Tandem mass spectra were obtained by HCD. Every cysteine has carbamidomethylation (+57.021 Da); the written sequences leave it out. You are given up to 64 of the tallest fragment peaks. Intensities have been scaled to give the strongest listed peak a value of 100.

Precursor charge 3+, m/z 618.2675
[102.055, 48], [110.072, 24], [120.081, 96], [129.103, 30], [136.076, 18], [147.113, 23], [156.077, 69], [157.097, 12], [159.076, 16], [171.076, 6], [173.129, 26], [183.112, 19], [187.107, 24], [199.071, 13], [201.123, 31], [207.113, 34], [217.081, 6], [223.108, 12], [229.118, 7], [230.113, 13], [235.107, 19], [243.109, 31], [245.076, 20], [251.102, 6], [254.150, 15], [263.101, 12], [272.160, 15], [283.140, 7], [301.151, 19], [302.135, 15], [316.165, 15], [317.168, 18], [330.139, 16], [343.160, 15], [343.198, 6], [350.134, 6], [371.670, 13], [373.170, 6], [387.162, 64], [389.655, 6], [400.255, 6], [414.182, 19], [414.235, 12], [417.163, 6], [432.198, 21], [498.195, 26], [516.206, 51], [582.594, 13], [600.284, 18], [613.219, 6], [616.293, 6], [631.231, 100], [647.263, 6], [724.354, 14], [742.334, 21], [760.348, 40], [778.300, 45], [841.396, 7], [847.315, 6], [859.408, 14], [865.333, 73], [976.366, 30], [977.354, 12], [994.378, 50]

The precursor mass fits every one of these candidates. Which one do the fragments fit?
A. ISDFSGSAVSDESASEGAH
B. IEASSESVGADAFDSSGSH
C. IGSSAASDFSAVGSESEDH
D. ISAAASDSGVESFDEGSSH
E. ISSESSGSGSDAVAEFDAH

Final answer: D, ISAAASDSGVESFDEGSSH. Matches (b and y ions) = 2 for A, 3 for B, 1 for C, 17 for D and 4 for E.

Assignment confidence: 0.99
Assignments:
y(6) 631.231
imm(F) 120.081
y(8) 865.333
y(1) 156.077
y(4) 387.162
y(5) 516.206
y(9) 994.378
imm(E) 102.055
y(7) 778.300
b(9) 760.348
internal SF-CO 207.113
y(2) 243.109
b(2) 201.123
internal GV-CO 129.103
y(9)-H2O 976.366
y(5)-H2O 498.195
a(2) 173.129
imm(H) 110.072
b(9)-H2O 742.334
internal DE 245.076
internal SF 235.107
internal SAAA 301.151
b(2)-H2O 183.112
internal SA 159.076
y(3) 330.139
b(3)-H2O 254.150
b(3) 272.160
b(10) 859.408
internal SAA 230.113
internal ES-H2O 199.071
internal FD 263.101
internal GV 157.097
b(5) 414.235
internal VE 229.118
internal SFD 350.134
y(8)-H2O 847.315
y(7) 2+ 389.655
internal SGVE 373.170
internal ES 217.081
b(7) 616.293
b(4) 343.198
y(6)-H2O 613.219